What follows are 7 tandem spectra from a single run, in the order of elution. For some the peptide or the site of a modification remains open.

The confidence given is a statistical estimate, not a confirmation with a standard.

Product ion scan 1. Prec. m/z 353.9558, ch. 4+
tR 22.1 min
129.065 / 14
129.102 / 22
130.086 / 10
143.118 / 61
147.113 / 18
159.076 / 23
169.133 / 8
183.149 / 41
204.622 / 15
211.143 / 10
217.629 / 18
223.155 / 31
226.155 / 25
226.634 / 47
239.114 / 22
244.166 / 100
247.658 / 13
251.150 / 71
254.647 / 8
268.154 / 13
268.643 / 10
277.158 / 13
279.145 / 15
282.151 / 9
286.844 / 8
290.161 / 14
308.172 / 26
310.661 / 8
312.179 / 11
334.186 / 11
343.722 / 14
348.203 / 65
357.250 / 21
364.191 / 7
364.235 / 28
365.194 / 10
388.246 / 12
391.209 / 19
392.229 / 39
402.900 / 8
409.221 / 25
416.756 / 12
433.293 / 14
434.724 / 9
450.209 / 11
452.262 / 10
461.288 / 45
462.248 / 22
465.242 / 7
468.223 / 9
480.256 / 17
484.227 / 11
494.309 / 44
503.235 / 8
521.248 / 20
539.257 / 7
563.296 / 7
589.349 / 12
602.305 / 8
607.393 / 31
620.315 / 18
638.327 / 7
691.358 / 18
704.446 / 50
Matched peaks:
147.113 → y1
244.166 → y2
357.250 → y3
494.309 → y4
247.658 → y4^2
607.393 → y5
704.446 → y6
388.246 → y7^2
416.756 → y8^2
308.172 → b3
409.221 → b4
480.256 → b5
638.327 → b7
129.102 → y1-18
130.086 → y1-17
226.155 → y2-18
290.161 → b3-18
391.209 → b4-18
462.248 → b5-18
563.296 → b6-18
282.151 → b6-18^2
620.315 → b7-18
310.661 → b7-18^2
691.358 → b8-18
143.118 → a2
452.262 → a5
129.065 → GA internal
159.076 → TG internal
183.149 → PI-28 internal
211.143 → PI internal
223.155 → IH-28 internal
239.114 → HT internal
251.150 → IH internal
348.203 → PIH internal
364.235 → IHI internal
461.288 → PIHI internal
Proposed sequence: GIHTATGAPIHIPK
Conf.: 0.99
Runners-up: n/a
Chemical formula: C64H105N19O17 | Source protein: Signal peptidase I (sipT, A0A0D8FXK4)

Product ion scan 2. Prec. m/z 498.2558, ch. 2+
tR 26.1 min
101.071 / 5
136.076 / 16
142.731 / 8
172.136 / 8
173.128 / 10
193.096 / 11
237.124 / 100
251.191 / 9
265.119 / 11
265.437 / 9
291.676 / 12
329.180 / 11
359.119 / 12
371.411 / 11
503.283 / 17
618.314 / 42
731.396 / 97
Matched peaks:
503.283 → y4
618.314 → y5
731.396 → y6
265.119 → b2
237.124 → a2
359.119 → DQ(deam)N internal
136.076 → immonium Y
Proposed sequence: TYIDQ(deam)NLK
Conf.: 0.50
Runners-up: TYIDQN(deam)LK (0.15)

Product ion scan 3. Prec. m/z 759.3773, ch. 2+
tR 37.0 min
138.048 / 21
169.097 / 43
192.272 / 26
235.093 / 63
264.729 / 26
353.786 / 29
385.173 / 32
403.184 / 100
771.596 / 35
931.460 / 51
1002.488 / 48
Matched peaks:
235.093 → y2
403.184 → y4
1002.488 → b9
385.173 → y4-18
169.097 → PA internal
Proposed sequence: IANGEIFEQIPASE
Conf.: 0.60
Runners-up: n/a

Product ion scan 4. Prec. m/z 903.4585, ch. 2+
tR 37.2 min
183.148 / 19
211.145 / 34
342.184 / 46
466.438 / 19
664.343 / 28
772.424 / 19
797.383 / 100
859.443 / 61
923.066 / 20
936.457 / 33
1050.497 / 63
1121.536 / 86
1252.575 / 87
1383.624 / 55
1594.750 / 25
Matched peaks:
664.343 → y6
936.457 → y9
1050.497 → y10
1121.536 → y11
1252.575 → y12
1383.624 → y13
797.383 → y15^2
183.148 → PL-28 internal
211.145 → PL internal
342.184 → PLM internal
Proposed sequence: LVPLMMANSNAASISMR
Conf.: 0.90
Runners-up: n/a
Chemical formula: C75H132N22O23S3 | Source protein: 3-oxoacyl-[acyl-carrier-protein] synthase 2 (fabF2, A0A0D8FRM2)

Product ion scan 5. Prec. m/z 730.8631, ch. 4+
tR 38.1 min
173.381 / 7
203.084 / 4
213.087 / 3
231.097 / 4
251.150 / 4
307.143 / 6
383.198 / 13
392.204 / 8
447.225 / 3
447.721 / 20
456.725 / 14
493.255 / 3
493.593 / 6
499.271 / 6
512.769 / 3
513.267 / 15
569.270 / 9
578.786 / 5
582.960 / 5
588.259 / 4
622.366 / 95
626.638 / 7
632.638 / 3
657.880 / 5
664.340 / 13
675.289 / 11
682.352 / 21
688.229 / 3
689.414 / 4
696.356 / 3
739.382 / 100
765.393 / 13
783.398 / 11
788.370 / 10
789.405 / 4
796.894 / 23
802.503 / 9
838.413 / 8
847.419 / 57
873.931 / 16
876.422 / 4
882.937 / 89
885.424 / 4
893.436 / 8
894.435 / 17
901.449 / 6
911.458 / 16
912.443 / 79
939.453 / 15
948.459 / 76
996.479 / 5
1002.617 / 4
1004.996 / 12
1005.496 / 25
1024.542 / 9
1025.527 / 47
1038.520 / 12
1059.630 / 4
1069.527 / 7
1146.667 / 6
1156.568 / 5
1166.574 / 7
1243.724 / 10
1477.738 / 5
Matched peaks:
307.143 → y2
588.259 → y5
675.289 → y6
788.370 → y7
901.449 → y8
1038.520 → y9
1166.574 → y10
739.382 → y13^2
493.255 → y13^3
796.894 → y14^2
847.419 → y15^2
882.937 → y16^2
948.459 → y17^2
632.638 → y17^3
1004.996 → y18^2
1069.527 → y19^2
251.150 → b2
569.270 → b6
682.352 → b7
783.398 → b8
392.204 → b8^2
912.443 → b9
456.725 → b9^2
1025.527 → b10
513.267 → b10^2
1156.568 → b11
578.786 → b11^2
838.413 → y15-18^2
873.931 → y16-18^2
939.453 → y17-18^2
996.479 → y18-17^2
664.340 → b7-18
765.393 → b8-18
383.198 → b8-18^2
894.435 → b9-18
447.721 → b9-18^2
203.084 → MA internal
213.087 → DP internal
231.097 → TQ(deam) internal
493.593 → y13^3 M+1
1005.496 → y18^2 M+1
Proposed sequence: IHSSGSITQ(deam)IMATDPTLQHLLSSGHC(cam)K
Conf.: 0.98
Runners-up: n/a
Chemical formula: C123H202N36O42S2 | Source protein: Lipoprotein LpqB (FEAC_19450, A0A0D8FST7)

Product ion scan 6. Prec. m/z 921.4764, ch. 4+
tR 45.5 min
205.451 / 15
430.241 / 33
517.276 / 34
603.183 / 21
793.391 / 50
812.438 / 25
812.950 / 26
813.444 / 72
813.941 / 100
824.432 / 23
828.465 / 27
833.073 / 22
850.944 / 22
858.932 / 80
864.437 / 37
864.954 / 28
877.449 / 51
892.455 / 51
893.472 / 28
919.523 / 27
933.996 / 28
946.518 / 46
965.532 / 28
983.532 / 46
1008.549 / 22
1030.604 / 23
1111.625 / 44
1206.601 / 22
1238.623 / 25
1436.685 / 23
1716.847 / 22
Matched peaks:
430.241 → y4
517.276 → y5
793.391 → y7
892.455 → y8
1206.601 → y11
1716.847 → y17
858.932 → y17^2
877.449 → b18^2
933.996 → b19^2
983.532 → b20^2
1238.623 → b26^2
Proposed sequence: GRPVASPSLAVSSTGEWALVPLAGGN(deam)SQVVEFSPTGR at M+1
Conf.: 0.55
Runners-up: n/a

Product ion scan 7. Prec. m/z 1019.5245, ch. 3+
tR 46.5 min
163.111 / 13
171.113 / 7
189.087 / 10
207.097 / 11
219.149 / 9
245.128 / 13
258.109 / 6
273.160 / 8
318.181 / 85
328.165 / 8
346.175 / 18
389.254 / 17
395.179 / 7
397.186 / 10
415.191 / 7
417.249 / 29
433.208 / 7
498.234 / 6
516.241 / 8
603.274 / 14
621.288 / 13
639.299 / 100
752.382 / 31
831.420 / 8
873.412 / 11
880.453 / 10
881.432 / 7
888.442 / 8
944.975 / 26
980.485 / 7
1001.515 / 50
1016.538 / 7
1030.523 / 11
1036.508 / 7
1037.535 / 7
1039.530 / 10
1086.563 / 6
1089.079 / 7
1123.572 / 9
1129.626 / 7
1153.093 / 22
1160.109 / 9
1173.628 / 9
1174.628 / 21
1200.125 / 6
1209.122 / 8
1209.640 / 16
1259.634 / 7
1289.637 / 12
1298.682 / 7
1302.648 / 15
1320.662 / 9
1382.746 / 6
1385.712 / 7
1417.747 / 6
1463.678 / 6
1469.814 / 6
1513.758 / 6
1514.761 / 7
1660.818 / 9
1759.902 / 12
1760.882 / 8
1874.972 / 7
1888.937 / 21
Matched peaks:
207.097 → y2
395.179 → y4
639.299 → y6
752.382 → y7
881.432 → y8
980.485 → y9
1320.662 → y25^2
171.113 → b2
318.181 → b3
417.249 → b4
1036.508 → b10
1289.637 → b13
1417.747 → b14
1153.093 → b22^2
1209.640 → b23^2
189.087 → y2-18
621.288 → y6-18
1030.523 → b20-17^2
389.254 → a4
245.128 → PF internal
328.165 → PFT-18 internal
346.175 → PFT internal
433.208 → PFTS internal
Proposed sequence: AVFVPNASYSGPVKPSLSQFVELPFTSTS
Conf.: 0.90
Runners-up: n/a
Chemical formula: C142H214N32O43 | Source protein: Periplasmic oligopeptide-binding protein (oppA, A0A0D8FXN5)

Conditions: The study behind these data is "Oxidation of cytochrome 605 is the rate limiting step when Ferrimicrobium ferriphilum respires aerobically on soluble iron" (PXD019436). The material is from Ferrimicrobium acidiphilum DSM 19497. The sample: strain: DSM 19497; material: cells. Digested with trypsin. Setup: Orbitrap Fusion, HCD.